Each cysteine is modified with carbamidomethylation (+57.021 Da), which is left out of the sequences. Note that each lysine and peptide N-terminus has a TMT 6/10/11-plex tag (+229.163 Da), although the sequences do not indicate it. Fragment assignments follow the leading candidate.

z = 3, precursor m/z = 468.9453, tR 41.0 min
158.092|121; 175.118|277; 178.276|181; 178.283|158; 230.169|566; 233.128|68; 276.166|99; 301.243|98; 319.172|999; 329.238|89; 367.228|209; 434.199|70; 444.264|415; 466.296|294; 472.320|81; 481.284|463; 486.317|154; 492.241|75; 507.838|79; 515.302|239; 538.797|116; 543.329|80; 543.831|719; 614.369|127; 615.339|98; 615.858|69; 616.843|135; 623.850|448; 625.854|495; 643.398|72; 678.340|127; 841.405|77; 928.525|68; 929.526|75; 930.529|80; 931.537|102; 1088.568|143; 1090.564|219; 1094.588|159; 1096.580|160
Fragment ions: 175.118 y1 +R, 319.172 y3 +SG, 434.199 y4 +D, 481.284 y7^2 +AVK, 538.797 y8^2 +D, 329.238 b1 +V, 444.264 b2 +D, 515.302 b3 +A, 614.369 b4 +V, 486.317 b5^2 +K, 543.831 b6^2 +D, 615.858 b8^2 +SG, 158.092 y1-17, 301.243 a1, 643.398 int. DAVK, 230.169 tag ion
Suggested sequence: VDAVKDSGR
Est. probability: 99%
PTMs: only the fixed ones
Calculated monoisotopic mass: 1403.8138 Da
Mass error: +0.2 ppm
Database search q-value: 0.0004
Observed mass: 1403.814 Da
Peptide ends: one end was not made by the enzyme
Order not fixed by the main ion series: S7-G8

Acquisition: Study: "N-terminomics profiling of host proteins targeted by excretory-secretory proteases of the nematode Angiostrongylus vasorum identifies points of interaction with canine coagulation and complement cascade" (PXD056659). Species listed for the study: Canis lupus familiaris and Angiostrongylus vasorum. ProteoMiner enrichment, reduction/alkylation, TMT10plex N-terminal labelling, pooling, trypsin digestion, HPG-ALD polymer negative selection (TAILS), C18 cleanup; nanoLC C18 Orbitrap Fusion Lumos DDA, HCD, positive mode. Conditions of this sample: material: serum; health: healthy; tmt channels: Angiostrongylus vasorum ESP-treated and PBS control, 5 dogs each; extract: post-polymer N-terminal peptides (TAILS). Proteins were cut into peptides with trypsin. Instrument = Orbitrap Fusion Lumos; fragmentation = HCD.